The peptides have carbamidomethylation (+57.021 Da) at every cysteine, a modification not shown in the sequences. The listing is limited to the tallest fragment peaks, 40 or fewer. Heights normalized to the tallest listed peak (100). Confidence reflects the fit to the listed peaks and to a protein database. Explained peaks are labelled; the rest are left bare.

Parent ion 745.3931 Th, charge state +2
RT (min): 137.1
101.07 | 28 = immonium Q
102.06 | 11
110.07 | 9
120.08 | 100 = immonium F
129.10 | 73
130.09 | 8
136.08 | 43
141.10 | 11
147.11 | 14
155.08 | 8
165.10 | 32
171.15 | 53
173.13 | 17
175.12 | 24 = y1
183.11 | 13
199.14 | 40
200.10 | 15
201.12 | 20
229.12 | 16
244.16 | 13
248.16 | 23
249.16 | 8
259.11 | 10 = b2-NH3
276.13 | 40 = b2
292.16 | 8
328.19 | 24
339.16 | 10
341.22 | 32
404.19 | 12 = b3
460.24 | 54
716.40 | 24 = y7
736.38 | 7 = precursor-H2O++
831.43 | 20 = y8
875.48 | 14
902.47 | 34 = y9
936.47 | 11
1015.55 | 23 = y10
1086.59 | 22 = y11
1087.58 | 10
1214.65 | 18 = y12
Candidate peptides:
  FQQALADAQSLAAR - near certain, 99%
Modified residues: none
Formula: C64H104N20O21
Calculated monoisotopic mass: 1488.7685 Da
Precursor mass error: +2.1 ppm
Bond coverage: 7 of 13
Protein match: Chaperone protein ClpB (clpB, Q7WHB6)
Position in protein: 10-23
Residues whose order the peaks leave open: F1-Q2, A8-A13

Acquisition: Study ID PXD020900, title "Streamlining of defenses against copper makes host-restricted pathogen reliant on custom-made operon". The biological source of the sample is Bordetella bronchiseptica. Sample conditions: material: cells; medium: Stainer-Scholte medium. Digestion enzyme: trypsin. Acquisition was done on Q Exactive.